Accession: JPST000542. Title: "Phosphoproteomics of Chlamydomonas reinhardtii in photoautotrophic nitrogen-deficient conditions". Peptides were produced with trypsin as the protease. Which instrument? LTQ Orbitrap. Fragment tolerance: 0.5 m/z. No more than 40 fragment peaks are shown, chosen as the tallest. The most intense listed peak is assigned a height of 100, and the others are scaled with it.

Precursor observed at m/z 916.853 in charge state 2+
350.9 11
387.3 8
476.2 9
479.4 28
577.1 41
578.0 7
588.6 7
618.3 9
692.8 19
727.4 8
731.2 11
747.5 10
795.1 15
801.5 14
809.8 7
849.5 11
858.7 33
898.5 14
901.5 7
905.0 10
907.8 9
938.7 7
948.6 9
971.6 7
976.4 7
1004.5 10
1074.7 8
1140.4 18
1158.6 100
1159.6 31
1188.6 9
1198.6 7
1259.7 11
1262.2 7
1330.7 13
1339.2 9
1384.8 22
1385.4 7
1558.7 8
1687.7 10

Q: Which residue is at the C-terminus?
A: Lysine, K.

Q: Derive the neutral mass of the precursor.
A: 1831.691 Da. Working: subtract the proton mass 1.00728 from the m/z, then multiply by 2.

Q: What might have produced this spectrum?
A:
* GS(+79.97)GS(+79.97)PEPGGLSEAAAEEK, high, 99%

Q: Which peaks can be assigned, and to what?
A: 350.9 b4-H3PO4, 387.3 y3-H2O, 476.2 y4, 577.1 b6-H3PO4, 578.0 b6-H3PO4 13C, 618.3 y6, 692.8 y14²⁺, 727.4 y15-H3PO4²⁺, 731.2 b8-H3PO4, 747.5 y7, 901.5 b10-H3PO4, 907.8 prec-H2O²⁺, 1004.5 y10, 1140.4 y12-H2O, 1158.6 y12, 1159.6 y12 13C, 1188.6 b13-H3PO4, 1259.7 b14-H3PO4, 1330.7 b15-H3PO4, 1384.8 y14

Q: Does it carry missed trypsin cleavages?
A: None present.

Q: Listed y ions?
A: y4, y6, y7, y10, y12 and y14.